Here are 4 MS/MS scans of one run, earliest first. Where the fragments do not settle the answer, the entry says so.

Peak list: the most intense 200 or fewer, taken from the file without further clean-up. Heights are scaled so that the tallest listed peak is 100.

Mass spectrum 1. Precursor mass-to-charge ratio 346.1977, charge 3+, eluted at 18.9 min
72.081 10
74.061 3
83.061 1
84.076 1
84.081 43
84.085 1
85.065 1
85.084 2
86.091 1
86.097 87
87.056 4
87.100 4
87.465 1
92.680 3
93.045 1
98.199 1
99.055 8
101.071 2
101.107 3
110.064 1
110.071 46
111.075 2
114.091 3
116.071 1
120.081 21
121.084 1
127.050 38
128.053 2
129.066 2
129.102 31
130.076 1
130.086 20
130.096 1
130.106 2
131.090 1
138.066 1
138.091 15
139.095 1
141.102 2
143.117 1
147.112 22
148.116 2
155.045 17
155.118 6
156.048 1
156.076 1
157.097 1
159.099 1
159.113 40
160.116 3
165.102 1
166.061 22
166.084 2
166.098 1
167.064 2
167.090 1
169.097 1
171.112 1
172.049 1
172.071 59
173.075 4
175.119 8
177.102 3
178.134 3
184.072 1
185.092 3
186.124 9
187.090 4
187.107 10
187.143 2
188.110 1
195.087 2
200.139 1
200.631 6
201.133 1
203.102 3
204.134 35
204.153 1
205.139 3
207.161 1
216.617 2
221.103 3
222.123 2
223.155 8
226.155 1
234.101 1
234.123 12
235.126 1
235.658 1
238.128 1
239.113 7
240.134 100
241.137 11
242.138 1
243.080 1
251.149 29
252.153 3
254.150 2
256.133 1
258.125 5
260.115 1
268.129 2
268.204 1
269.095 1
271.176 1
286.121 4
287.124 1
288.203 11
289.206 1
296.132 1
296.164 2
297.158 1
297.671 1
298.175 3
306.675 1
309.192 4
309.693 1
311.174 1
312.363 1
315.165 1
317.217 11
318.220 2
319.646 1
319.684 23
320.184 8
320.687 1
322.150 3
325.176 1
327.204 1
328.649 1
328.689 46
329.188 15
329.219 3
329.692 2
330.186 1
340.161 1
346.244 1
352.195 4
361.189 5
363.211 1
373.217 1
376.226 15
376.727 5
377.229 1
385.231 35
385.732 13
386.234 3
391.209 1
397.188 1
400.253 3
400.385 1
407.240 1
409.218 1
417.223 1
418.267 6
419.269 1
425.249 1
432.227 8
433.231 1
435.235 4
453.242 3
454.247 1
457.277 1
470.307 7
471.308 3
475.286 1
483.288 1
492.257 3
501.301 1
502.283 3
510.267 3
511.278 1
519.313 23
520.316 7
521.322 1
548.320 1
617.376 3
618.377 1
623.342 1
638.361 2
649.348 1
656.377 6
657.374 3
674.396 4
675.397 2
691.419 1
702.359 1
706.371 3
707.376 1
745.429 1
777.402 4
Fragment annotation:
- y1 +K, 147.112
- y1++, 74.061
- y2 +G, 204.134
- y3 +I, 317.217
- y3++, 159.113
- y4 +T, 418.267
- y5 +T, 519.313
- y6 +H, 656.377
- y6++, 328.689
- y7++ +I, 385.231
- b2 +N[Ammonia-loss]G, 155.045
- b3 +I, 268.129
- y1-H2O, 129.102
- y1-NH3, 130.086
- y2-H2O, 186.124
- y2-NH3, 187.107
- y4-H2O, 400.253
- y4-H2O++, 200.631
- y5-H2O, 501.301
- y5-NH3, 502.283
- y6-H2O, 638.361
- y6-H2O++, 319.684
- y7-H2O++, 376.226
- b7-H2O, 702.359
- a2, 127.050
- a3, 240.134
- int GI-CO, 143.117
- int GI, 171.112
- int TT-H2O, 185.092
- int TT, 203.102
- int HT-H2O, 221.103
- int IH-CO, 223.155
- int HT, 239.113
- int IH, 251.149
- int HTT-H2O, 322.150
- int HTT, 340.161
- int IHT, 352.195
- int IHTT, 453.242
- Imm-K-NH3, 84.081
- Imm-L/I, 86.097
- Imm-K, 101.107
- Imm-H, 110.071
- Imm-K-NH3 isotope, 85.084
- Imm-L/I isotope, 87.100
- Imm-H isotope, 111.075
- a2 isotope, 128.053
- y1-NH3 isotope, 131.090
- y1 isotope, 148.116
- b2 isotope, 156.048
- y2-NH3 isotope, 188.110
- y4-H2O++ isotope, 201.133
- y2 isotope, 205.139
- a3 isotope, 241.137
- a3 2nd isotope, 242.138
- int IH isotope, 252.153
- y3 isotope, 318.220
- y6-H2O++ isotope, 320.184
- y6-H2O++ 2nd isotope, 320.687
- y6++ isotope, 329.188
- y6++ 2nd isotope, 329.692
- y7-H2O++ isotope, 376.727
- y7-H2O++ 2nd isotope, 377.229
- y7++ isotope, 385.732
- y7++ 2nd isotope, 386.234
- y4 isotope, 419.269
- int IHTT isotope, 454.247
- y5 isotope, 520.316
- y5 2nd isotope, 521.322
- y6 isotope, 657.374
Sequence: N[Ammonia-loss]GIIHTTIGK
Probability correct: 0.60

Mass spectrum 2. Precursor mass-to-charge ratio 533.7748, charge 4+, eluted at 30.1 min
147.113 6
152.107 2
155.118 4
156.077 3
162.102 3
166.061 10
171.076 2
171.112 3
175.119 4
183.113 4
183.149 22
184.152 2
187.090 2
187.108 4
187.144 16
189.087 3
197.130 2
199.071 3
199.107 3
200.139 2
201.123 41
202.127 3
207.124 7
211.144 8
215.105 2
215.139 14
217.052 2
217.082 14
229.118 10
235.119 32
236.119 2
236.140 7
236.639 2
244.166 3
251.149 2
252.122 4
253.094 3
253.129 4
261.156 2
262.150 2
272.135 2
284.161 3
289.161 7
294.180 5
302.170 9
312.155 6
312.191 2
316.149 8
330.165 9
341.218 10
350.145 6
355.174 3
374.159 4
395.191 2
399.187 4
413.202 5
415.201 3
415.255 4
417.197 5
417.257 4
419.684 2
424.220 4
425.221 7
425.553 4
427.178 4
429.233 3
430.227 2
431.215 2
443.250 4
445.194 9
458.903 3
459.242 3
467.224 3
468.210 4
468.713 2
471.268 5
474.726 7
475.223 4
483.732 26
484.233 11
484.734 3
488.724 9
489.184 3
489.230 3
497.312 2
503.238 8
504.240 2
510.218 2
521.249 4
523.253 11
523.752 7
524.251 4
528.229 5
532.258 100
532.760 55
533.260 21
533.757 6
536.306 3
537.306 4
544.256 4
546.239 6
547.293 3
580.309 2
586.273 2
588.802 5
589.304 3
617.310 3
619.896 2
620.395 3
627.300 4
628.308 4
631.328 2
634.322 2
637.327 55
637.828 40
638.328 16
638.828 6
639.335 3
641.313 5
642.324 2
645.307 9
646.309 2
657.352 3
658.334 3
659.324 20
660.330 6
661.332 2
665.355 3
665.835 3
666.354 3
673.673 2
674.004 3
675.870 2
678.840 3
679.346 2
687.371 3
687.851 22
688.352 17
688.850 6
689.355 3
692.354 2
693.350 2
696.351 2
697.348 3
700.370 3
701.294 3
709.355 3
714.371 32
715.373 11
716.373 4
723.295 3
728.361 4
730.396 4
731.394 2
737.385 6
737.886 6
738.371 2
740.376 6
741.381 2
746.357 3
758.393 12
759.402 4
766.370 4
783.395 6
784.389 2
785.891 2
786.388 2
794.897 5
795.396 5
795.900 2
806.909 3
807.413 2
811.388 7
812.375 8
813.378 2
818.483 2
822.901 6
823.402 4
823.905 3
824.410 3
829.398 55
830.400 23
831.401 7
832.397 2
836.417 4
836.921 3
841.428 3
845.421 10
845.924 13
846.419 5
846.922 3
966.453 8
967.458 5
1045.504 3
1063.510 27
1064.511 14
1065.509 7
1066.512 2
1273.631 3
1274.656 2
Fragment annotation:
- y1 +K, 147.113
- y12++, 737.385
- y14++ +SE, 845.421
- y17+++ +SEL, 673.673
- b2 +IS, 201.123
- b3 +E, 330.165
- b4 +L, 443.250
- b6 +SE, 659.324
- y2-H2O, 200.139
- y4-NH3, 429.233
- y5-NH3, 544.256
- y6-NH3, 700.370
- y14-H2O++, 836.417
- b2-H2O, 183.113
- b3-H2O, 312.155
- b6-H2O, 641.313
- a3, 302.170
- a4, 415.255
- a6, 631.328
- b2 isotope, 202.127
- b6 isotope, 660.330
- b6 2nd isotope, 661.332
- y17+++ isotope, 674.004
- y12++ isotope, 737.886
- y14-H2O++ isotope, 836.921
- y14++ isotope, 845.924
- y14++ 2nd isotope, 846.419
- y14++ 3rd isotope, 846.922
Sequence: ISELSEWQIDTLRDEVAK
Probability correct: 0.40

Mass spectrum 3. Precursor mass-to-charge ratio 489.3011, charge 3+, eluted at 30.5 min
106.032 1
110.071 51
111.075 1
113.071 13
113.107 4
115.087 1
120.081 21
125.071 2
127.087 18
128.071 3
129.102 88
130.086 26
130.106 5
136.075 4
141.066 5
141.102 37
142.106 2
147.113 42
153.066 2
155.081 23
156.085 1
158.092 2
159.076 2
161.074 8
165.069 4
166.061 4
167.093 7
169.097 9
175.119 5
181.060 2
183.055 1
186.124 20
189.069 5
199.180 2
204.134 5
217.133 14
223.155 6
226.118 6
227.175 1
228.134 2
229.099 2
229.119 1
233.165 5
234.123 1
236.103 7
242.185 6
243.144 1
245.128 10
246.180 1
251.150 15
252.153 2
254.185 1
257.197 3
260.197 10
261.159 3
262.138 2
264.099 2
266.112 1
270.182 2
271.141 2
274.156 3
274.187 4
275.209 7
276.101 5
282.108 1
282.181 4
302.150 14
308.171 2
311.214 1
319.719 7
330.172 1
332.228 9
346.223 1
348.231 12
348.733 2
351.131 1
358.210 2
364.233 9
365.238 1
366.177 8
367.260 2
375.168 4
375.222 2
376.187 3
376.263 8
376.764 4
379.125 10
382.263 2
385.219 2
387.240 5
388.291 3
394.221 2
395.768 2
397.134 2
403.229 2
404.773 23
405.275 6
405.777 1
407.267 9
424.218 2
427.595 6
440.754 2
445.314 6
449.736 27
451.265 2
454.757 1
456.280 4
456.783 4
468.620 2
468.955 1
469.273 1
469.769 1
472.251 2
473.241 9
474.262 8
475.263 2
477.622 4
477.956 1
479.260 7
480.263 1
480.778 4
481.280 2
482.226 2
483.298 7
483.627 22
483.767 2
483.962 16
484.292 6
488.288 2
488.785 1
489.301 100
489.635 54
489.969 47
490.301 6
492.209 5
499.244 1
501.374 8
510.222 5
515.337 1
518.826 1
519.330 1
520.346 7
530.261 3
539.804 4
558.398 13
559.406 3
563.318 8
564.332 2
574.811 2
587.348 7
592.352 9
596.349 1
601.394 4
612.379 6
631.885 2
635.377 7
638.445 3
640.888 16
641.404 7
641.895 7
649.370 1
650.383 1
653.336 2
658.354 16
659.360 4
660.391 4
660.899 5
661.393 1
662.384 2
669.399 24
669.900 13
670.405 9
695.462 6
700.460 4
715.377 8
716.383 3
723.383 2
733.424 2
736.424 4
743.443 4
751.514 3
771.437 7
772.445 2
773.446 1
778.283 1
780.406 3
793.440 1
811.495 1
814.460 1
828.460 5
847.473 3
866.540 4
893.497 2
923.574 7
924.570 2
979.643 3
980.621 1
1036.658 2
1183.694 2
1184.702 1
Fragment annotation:
- y1 +K, 147.113
- y2 +K, 275.209
- y3 +L, 388.291
- y4 +L, 501.374
- y5++ +H[Carbamidomethyl], 348.231
- y6++ +L, 404.773
- y8 +ID, 1036.658
- y8++, 518.826
- y10++ +PF, 640.888
- y10+++, 427.595
- y11++ +G, 669.399
- b2 +KG, 186.124
- b6, 658.354
- b7 +L, 771.437
- b9++ +H[Carbamidomethyl]L, 539.804
- b10++ +L, 596.349
- b11++ +K, 660.391
- y1-H2O, 129.102
- y1-NH3, 130.086
- y2-H2O, 257.197
- y10-H2O++, 631.885
- b2-NH3, 169.097
- b8-H2O++, 474.262
- a7, 743.443
- precursor-H2O+++, 483.298
- precursor-NH3+++, 483.627
- precursor+++, 489.301
- int GPF, 302.150
- int PFI, 358.210
- int FID, 376.187
- int PFID, 473.241
- int PFIDLH[Carbamidomethyl], 780.406
- Imm-H, 110.071
- Imm-F, 120.081
- Imm-H isotope, 111.075
- y1-H2O isotope, 130.106
- y5++ isotope, 348.733
- y6++ isotope, 405.275
- y6++ 2nd isotope, 405.777
- precursor-NH3+++ isotope, 483.962
- precursor+++ isotope, 489.635
- precursor+++ 2nd isotope, 489.969
- precursor+++ 3rd isotope, 490.301
- y8++ isotope, 519.330
- b6 isotope, 659.360
- b11++ isotope, 660.899
- y11++ isotope, 669.900
- y11++ 2nd isotope, 670.405
- b7 isotope, 772.445
- b7 2nd isotope, 773.446
Sequence: KGPFIDLH[Carbamidomethyl]LLKK
Probability correct: 0.40
Other possibilities: K[Carbamidomethyl]GPFIDLHLLKK 0.15; [Carbamidomethyl]-KGPFIDLHLLKK 0.10

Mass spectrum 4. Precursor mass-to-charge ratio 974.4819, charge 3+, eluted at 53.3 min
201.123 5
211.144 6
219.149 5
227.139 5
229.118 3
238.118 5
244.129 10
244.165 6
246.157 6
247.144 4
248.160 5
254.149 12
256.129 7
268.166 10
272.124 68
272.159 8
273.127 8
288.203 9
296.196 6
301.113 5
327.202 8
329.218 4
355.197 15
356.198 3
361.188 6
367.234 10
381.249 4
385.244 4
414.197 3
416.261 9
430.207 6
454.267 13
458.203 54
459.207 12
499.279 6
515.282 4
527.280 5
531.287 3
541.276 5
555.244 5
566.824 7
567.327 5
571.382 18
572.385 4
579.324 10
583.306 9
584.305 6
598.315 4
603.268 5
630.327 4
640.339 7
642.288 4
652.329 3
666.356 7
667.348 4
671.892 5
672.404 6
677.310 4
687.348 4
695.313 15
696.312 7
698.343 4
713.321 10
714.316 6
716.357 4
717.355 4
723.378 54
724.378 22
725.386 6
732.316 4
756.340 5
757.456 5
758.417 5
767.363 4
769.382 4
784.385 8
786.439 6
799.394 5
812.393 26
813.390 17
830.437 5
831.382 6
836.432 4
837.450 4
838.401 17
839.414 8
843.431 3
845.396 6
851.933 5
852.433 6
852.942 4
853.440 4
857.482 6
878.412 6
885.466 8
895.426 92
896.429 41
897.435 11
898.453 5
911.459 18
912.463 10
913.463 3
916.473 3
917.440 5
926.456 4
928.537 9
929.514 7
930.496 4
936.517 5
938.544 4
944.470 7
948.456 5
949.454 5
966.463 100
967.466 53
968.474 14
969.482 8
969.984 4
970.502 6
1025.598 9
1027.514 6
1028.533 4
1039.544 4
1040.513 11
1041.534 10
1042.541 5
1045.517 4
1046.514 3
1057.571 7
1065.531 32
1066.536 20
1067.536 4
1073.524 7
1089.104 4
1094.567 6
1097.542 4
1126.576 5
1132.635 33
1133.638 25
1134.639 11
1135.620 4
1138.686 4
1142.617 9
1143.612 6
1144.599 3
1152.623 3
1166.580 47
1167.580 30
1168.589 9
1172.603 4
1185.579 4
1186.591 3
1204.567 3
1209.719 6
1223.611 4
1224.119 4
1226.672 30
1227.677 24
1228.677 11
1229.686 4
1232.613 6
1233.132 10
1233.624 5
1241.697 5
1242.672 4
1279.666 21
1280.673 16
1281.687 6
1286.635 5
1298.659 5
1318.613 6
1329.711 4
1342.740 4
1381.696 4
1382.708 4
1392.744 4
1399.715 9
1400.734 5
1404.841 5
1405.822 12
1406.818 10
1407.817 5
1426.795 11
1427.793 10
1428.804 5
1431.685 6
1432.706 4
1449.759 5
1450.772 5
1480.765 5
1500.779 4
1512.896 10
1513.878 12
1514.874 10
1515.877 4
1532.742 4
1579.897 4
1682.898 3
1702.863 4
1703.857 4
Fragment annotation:
- y2 +LR, 288.203
- y3 +Q, 416.261
- y4 +Y, 579.324
- y5 +S, 666.356
- y6 +G, 723.378
- y7 +D, 838.401
- y8 +G, 895.426
- y9 +A, 966.463
- y10 +V, 1065.531
- y11 +T, 1166.580
- y12 +L, 1279.666
- y12++, 640.339
- y13 +L, 1392.744
- y14 +G, 1449.759
- y26++, 1232.613
- b2 +[Carbamidomethyl]-VD, 272.124
- b3 +W, 458.203
- b5 +PS, 642.288
- b6 +A, 713.321
- b7 +V, 812.393
- b8 +V, 911.459
- b9 +E, 1040.513
- y9-H2O, 948.456
- y26-H2O++, 1223.611
- b6-H2O, 695.313
- a2, 244.129
- a3, 430.207
- int TV, 201.123
- int VE, 229.118
- int PSA-H2O, 238.118
- int TVA-H2O, 254.149
- int PSA, 256.129
- int TVA, 272.159
- int AGDG, 301.113
- int PSAV, 355.197
- int GLLT, 385.244
- int PSAVV, 454.267
- int PSAVVE, 583.306
- b2 isotope, 273.127
- int PSAV isotope, 356.198
- b3 isotope, 459.207
- int PSAVVE isotope, 584.305
- b6-H2O isotope, 696.312
- y6 isotope, 724.378
- y6 2nd isotope, 725.386
- b7 isotope, 813.390
- y8 isotope, 896.429
- y8 2nd isotope, 897.435
- b8 isotope, 912.463
- b8 2nd isotope, 913.463
- y9-H2O isotope, 949.454
- y9 isotope, 967.466
- y9 2nd isotope, 968.474
- y9 3rd isotope, 969.482
- y10 isotope, 1066.536
- y10 2nd isotope, 1067.536
- y11 isotope, 1167.580
- y11 2nd isotope, 1168.589
- y26-H2O++ isotope, 1224.119
- y12 isotope, 1280.673
- y12 2nd isotope, 1281.687
- y14 isotope, 1450.772
Sequence: [Carbamidomethyl]-VDWPSAVVEGGSSGSGLLTVAGDGSYQLR
Probability correct: 0.70

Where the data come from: Conditions of this sample: method: data-dependent acquisition. For digestion, trypsin was used. Fragmentation = HCD.